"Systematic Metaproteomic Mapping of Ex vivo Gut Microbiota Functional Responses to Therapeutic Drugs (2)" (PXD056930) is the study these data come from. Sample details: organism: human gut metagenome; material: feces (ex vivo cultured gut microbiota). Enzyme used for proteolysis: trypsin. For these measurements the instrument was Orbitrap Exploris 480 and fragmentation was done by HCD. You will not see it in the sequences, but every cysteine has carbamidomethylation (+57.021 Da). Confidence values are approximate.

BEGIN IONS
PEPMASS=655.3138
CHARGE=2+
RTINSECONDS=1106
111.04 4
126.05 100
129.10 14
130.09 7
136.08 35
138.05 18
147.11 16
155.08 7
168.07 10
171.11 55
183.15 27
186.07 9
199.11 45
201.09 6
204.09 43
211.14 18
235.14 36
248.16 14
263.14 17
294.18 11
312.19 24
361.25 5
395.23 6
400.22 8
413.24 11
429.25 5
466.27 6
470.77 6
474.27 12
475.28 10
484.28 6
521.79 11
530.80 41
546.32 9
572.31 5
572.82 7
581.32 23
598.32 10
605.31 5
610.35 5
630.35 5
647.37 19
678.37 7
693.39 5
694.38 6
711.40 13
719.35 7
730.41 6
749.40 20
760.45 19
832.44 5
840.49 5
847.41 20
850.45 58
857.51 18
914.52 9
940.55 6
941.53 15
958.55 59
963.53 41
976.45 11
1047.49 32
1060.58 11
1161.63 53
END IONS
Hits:
- YVAEGANMPTTR | almost certain
Modified residues: none
Precursor mass error: -0.1 ppm
Matched intensity: 15%
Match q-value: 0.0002
Precursor neutral mass: 1308.613 Da
Residues the ladder does not order: Y1-V2, G5-A6, P9-R12
Explained peaks: y4 (474.27), y5 (605.31), y6 (719.35), y8 (847.41), y9 (976.45), y10 (1047.49), b2 (263.14), a2 (235.14), imm. Y (136.08)